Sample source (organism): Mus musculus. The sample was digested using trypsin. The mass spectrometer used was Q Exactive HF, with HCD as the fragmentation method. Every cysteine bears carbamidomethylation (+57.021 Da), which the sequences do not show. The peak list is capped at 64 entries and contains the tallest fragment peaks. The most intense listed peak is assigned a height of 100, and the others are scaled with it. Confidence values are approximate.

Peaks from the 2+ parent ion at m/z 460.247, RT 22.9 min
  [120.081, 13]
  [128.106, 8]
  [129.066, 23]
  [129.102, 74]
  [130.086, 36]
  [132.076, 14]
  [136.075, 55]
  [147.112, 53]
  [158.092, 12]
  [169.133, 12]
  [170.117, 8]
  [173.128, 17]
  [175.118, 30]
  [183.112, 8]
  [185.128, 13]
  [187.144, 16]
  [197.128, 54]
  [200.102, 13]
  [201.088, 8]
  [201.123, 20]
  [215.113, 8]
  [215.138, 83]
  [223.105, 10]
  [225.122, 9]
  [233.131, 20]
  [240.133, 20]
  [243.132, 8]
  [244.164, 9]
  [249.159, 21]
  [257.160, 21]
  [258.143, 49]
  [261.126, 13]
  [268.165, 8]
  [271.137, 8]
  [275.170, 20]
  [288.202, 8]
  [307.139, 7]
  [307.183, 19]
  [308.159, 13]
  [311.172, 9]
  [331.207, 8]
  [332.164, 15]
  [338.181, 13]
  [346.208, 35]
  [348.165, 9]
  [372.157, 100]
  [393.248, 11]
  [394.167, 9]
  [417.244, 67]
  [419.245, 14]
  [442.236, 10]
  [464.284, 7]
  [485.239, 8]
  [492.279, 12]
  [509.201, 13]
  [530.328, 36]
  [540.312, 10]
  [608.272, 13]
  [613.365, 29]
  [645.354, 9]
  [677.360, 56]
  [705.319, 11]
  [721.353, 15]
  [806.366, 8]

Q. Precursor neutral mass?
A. Computed: 918.479 Da. Method: (m/z − 1.00728) × 2.

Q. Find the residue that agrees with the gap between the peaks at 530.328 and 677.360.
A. Taking the difference yields 147.032, in agreement with methionine (M) with oxidation, residue mass 147.035.

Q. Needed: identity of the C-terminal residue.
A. Lysine (K).

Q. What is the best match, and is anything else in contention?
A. EIM(ox)IAAQK, probability 99%

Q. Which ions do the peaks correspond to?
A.
372.16,b3-H2O
215.14,a2
129.10,y1-H2O
417.24,y4
677.36,y6
147.11,y1
258.14,y2-NH3
530.33,y5
130.09,y1-NH3
346.21,y3
613.37,y6-CH4SO
257.16,y2-H2O
275.17,y2
233.13,internal IM(ox)-CO
332.16,internal M(ox)IA
261.13,internal IM(ox)
200.10,internal AQ
185.13,internal IA
225.12,b2-H2O
271.14,internal AAQ
243.13,b2
485.24,b4-H2O

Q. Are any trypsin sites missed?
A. No missed cleavages.